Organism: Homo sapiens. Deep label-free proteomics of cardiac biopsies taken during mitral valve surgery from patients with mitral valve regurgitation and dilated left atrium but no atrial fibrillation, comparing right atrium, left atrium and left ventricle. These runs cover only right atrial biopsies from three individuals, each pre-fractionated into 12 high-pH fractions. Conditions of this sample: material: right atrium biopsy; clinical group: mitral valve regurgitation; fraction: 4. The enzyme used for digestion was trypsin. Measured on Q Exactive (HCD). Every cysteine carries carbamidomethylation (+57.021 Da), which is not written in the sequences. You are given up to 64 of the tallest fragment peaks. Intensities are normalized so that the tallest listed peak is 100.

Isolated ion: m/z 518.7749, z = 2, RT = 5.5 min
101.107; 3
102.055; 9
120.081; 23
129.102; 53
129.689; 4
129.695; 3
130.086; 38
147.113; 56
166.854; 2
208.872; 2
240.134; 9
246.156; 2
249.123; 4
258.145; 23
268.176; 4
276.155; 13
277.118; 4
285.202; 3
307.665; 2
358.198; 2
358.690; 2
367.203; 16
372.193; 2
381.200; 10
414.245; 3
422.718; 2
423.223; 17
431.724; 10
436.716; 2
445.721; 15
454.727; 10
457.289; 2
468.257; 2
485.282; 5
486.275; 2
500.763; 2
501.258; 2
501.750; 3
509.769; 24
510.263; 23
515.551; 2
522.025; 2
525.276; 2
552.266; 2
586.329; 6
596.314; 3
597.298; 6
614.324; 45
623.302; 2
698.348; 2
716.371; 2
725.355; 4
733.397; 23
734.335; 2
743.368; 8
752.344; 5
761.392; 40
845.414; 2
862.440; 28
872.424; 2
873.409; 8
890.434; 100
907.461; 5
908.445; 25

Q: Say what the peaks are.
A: a1 (101.107), Imm-E (102.055), Imm-F (120.081), y1-H2O (129.102), y1-NH3 (130.086), y1 (147.113), internal EF-CO (249.123), y2-H2O (258.145), b2-NH3 (268.176), y2 (276.155), internal EF (277.118), b2 (285.202), b5^2 (307.665), b6-H2O^2 (372.193), b6^2 (381.200), b3 (414.245), y3 (423.223), b7-H2O^2 (436.716), b7^2 (445.721), y7^2 (454.727), a4 (457.289), b4-NH3 (468.257), b4 (485.282), precursor-H2O^2 (509.769), precursor-NH3^2 (510.263), y4 (552.266), a5 (586.329), b5-H2O (596.314), b5-NH3 (597.298), b5 (614.324), y5 (623.302), a6 (733.397), y6-H2O (734.335), y6 (752.344), b6 (761.392), a7 (862.440), b7-H2O (872.424), b7-NH3 (873.409), b7 (890.434), y7 (908.445)

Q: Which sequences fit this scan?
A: KREAEFQ[Deamidated]K
Confidence: 99%

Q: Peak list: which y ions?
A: y1, y2, y3, y4, y5, y6 and y7.

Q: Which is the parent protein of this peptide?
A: Myosin-2 (MYH2, Q9UKX2), residues 1172 to 1179 (other genes whose proteins hold it: 6).

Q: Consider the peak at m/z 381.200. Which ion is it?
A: m/z 381.200: b6^2, the first 6 residues (KREAEF), charge 2+.

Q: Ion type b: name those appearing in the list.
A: b2, b3, b4, b5, b6 and b7.